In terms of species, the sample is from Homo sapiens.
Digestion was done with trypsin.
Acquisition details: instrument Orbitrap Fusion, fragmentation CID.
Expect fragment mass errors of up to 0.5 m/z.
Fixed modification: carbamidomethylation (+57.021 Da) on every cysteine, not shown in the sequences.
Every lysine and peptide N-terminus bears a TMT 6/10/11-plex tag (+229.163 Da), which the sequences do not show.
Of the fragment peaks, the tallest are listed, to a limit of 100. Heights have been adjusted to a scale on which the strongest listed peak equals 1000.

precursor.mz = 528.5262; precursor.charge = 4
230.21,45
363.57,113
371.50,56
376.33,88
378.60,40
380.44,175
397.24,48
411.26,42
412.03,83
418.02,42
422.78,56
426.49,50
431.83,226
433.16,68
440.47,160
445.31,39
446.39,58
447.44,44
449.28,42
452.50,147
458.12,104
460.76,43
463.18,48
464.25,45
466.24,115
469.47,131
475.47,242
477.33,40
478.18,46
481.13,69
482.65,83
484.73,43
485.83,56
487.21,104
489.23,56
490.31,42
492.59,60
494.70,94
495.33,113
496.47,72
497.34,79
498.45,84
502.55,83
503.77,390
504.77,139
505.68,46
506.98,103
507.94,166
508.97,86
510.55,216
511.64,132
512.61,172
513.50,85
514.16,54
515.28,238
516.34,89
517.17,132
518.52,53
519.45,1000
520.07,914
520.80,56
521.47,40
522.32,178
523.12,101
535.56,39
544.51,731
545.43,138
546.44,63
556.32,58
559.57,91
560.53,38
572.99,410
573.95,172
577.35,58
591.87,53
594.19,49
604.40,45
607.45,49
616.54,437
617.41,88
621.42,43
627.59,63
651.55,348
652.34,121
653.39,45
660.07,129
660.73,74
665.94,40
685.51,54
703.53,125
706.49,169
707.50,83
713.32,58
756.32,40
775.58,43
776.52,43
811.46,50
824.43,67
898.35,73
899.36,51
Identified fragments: {"685.51": "y6", "544.51": "y10(2+)", "572.99": "y11(2+) +G", "616.54": "y12(2+) +S", "660.07": "y13(2+) +S", "703.53": "y14(2+) +S", "469.47": "y14(3+)", "577.35": "b3 +FLS", "706.49": "b4 +E", "707.50": "b4 iso1"}
Proposed sequence: FLSESSSGPAPHGEPARR (firm)
Formula: C88[13C]4H144N27[15N]O29 | Mass error: -0.1 ppm | Cleavages seen: 7 of 17 | Taxon: Homo sapiens | Order taken from the database: F1-S3, P9-H12, G13-R18